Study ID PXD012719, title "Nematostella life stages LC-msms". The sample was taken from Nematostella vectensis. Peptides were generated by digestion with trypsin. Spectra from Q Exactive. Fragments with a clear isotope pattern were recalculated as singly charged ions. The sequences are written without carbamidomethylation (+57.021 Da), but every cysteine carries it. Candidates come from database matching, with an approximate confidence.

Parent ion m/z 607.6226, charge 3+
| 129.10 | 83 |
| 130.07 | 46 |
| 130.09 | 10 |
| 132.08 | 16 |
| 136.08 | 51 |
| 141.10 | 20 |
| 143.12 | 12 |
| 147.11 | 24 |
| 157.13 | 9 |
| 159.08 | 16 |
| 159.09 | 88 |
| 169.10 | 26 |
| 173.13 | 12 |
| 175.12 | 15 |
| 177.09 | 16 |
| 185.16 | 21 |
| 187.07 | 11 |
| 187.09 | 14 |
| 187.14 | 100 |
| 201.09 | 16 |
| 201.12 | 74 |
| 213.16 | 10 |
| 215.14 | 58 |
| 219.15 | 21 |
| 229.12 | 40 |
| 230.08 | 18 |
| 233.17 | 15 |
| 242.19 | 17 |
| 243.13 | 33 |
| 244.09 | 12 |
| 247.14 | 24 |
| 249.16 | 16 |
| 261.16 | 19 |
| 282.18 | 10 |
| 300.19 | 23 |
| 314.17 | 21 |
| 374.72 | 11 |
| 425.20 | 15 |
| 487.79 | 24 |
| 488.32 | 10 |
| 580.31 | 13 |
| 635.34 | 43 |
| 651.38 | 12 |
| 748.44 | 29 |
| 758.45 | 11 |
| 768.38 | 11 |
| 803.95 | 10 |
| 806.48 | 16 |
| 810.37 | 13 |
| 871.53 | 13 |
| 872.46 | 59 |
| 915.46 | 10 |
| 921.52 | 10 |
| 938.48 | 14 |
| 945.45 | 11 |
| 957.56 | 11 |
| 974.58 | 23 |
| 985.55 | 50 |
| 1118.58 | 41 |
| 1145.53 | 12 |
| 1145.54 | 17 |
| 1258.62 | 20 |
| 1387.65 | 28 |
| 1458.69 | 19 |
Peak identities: y2 177.09, b2^2+ 129.10, b8 945.45, b10 1145.53, b11 1258.62, b12 1387.65, b13 1458.69, y2-H2O 159.08, imm(W) 159.09
Likeliest peptide: KKTEDDDLAELEAWAS
Reliability: 0.90
Could also be: n/a
Modified residues: none
Precursor mass error: -0.9 ppm
Intensity explained: 19%
Bonds covered: 7 of 15
Protein match: Charged multivesicular body protein 4b (NEMVEDRAFT_v1g239385, A7RMK0)
Protein positions: 200-215
Species: Nematostella vectensis